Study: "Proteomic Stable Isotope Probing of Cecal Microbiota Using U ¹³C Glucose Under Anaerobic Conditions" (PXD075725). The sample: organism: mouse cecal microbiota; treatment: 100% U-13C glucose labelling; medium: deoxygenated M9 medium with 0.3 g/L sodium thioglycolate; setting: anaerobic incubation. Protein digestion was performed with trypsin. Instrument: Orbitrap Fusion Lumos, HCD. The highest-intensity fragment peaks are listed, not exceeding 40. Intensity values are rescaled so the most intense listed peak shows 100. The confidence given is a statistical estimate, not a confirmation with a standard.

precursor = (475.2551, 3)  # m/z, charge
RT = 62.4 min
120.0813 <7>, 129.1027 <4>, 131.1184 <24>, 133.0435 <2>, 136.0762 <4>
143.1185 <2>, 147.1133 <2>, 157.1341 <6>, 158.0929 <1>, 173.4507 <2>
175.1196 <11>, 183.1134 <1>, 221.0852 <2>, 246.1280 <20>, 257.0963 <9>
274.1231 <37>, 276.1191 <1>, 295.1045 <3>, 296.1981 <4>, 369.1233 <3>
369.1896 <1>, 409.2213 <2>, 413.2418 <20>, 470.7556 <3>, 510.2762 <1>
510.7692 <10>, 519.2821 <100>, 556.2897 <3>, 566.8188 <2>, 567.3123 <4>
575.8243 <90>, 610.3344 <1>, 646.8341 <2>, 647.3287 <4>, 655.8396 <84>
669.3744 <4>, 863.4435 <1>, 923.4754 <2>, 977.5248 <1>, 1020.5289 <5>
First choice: LC[+57.0215]IPDRIFSFR, 0.99
PTMs: carbamidomethylation on C2; Chemical formula: C65H102N18O16S; Error: -0.5 ppm; Intensity explained: 85%; Neutral mass: 1422.743 Da; Order taken from the database: S9-F10
Explained peaks:
imm(F) 120.0813
imm(C(cam)) 133.0435
y1-NH3 158.0929
y1 175.1196
a2 246.1280
b2 274.1231
internal PDR 369.1896
y3 409.2213
y6++ 413.2418
y7++ 470.7556
y8-H2O++ 510.2762
y8-NH3++ 510.7692
y8++ 519.2821
y4 556.2897
y9-H2O++ 566.8188
y9-NH3++ 567.3123
y9++ 575.8243
y10-H2O++ 646.8341
y10-NH3++ 647.3287
y10++ 655.8396
y5 669.3744
y7-NH3 923.4754
y8-NH3 1020.5289